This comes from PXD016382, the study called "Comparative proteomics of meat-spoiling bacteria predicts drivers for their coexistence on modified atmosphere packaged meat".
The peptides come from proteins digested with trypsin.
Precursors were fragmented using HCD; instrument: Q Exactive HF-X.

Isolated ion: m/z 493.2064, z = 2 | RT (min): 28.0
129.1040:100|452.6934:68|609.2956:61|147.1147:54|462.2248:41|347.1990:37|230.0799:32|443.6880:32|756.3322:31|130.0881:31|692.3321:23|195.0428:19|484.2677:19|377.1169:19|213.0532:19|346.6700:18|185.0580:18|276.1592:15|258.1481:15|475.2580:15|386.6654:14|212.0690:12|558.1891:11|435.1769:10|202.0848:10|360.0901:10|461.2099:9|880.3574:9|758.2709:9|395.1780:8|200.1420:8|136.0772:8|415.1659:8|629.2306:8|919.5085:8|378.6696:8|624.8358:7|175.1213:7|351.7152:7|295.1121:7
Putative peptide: DNM(ox)FDAEK
Match confidence: firm
Alternative assignments: nothing close
Molecular formula: C40H60N10O17S | Intensity explained: 65% | Backbone bonds with an ion: 6 of 7 | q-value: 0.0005
Marked peaks:
y1-18: 129.1040
y1-17: 130.0881
y1: 147.1147
a2: 202.0848
b2-18: 212.0690
b2-17: 213.0532
b2: 230.0799
y2-18: 258.1481
y2: 276.1592
int. M(ox)F: 295.1121
y6-64(2+): 346.6700
y3: 347.1990
b3-17: 360.0901
b3: 377.1169
y6(2+): 378.6696
parent-64(2+): 461.2099
y4: 462.2248
y5: 609.2956
y6-64: 692.3321
y6: 756.3322